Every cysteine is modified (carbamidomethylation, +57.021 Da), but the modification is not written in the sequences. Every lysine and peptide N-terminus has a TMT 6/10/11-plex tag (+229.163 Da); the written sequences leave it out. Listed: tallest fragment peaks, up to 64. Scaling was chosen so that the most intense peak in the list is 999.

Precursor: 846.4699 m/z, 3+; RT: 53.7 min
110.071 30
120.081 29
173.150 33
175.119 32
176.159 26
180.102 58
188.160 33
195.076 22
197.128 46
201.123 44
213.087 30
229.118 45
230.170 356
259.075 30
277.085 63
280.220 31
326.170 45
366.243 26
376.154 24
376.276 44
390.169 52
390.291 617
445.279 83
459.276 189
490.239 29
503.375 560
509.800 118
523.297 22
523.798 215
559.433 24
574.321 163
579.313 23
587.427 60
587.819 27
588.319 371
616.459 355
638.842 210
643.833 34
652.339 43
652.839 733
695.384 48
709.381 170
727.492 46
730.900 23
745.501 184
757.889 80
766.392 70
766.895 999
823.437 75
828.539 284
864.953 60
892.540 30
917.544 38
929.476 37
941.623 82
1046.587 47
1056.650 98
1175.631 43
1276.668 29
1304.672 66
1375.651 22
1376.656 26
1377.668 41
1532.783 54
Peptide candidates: no peptide assigned
Neutral mass: 2536.388 Da

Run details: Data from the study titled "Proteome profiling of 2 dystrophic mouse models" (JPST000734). Taxonomy: Mus musculus. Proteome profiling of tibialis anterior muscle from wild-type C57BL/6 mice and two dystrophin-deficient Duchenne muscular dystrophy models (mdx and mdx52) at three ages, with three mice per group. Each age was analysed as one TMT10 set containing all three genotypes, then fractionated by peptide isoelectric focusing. Sample conditions: strain: C57BL/6 background; material: tibialis anterior muscle; health: mixed: healthy and Duchenne muscular dystrophy models; multiplexed genotypes: wild type, mdx, mdx52 (3 mice each); fraction: IEF fraction 51. The digest was prepared with trypsin. Instrument: Q Exactive, HCD.